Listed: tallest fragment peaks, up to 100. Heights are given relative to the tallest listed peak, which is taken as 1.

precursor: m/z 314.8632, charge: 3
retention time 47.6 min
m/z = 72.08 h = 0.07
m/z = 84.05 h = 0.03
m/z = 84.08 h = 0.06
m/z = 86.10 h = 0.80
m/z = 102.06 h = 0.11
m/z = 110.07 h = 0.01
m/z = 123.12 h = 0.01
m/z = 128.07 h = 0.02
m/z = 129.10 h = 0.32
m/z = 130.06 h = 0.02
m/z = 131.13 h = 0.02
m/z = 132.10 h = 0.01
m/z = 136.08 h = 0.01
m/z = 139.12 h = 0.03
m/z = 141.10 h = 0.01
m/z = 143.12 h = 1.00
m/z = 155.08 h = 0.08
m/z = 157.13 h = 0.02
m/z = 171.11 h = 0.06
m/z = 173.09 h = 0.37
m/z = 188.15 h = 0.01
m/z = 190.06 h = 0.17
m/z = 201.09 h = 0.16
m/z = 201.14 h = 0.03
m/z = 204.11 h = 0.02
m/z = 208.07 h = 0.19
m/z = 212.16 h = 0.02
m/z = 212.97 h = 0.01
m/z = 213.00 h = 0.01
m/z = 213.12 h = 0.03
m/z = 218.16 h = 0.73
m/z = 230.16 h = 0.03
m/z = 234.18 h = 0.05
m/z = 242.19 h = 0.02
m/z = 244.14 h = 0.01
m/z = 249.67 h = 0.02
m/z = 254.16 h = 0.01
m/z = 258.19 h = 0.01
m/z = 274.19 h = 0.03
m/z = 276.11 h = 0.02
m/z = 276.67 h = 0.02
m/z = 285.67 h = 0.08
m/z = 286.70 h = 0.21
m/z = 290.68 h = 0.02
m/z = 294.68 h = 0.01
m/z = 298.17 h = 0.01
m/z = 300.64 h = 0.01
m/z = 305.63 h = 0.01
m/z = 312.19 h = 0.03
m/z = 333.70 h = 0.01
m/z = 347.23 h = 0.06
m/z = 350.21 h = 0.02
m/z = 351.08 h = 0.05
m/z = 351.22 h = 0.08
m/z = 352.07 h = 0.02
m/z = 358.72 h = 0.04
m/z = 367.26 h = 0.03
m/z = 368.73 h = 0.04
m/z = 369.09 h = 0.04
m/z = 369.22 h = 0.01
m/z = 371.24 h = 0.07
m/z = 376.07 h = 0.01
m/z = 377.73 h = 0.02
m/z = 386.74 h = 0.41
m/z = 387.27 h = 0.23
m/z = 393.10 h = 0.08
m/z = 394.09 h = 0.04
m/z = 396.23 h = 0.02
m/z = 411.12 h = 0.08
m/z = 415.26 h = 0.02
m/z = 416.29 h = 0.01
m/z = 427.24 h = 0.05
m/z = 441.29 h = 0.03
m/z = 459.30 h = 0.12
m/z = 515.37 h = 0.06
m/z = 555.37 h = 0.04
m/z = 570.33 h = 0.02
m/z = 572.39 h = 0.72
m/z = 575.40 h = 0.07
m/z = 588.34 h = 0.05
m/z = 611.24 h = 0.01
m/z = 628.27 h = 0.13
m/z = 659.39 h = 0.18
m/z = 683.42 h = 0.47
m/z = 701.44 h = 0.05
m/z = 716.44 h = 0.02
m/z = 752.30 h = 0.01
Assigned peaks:
* 132.10 = y1
* 387.27 = y3
* 515.37 = y4
* 258.19 = y4(2+)
* 572.39 = y5
* 286.70 = y5(2+)
* 701.44 = y6
* 351.22 = y6(2+)
* 386.74 = y7(2+)
* 171.11 = b2
* 249.67 = y4-17(2+)
* 555.37 = y5-17
* 683.42 = y6-18
* 377.73 = y7-18(2+)
* 143.12 = a2
* 173.09 = internal AE-28
* 201.09 = internal AE
* 441.29 = internal GKVR
* 72.08 = imm V
* 84.05 = imm E-18
* 84.08 = imm K-17
* 86.10 = imm L/I
* 102.06 = imm E
Call: GLAEGKVRL
Reliability: high
Molecular formula: C41H75N13O12
Monoisotopic mass: 941.5658 Da
Bonds covered: 6 of 8
Source protein: Intraflagellar transport protein 172 homolog (IFT172, Q9UG01)
Location: 129-137
Taxon: Homo sapiens
Measured neutral mass: 941.568 Da

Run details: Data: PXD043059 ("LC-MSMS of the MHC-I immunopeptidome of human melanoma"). The sample originates from Homo sapiens. Sample details: extract: MHC class I immunoprecipitated peptides. The peptides went into the measurement without being digested by a protease. The instrument used was orbitrap.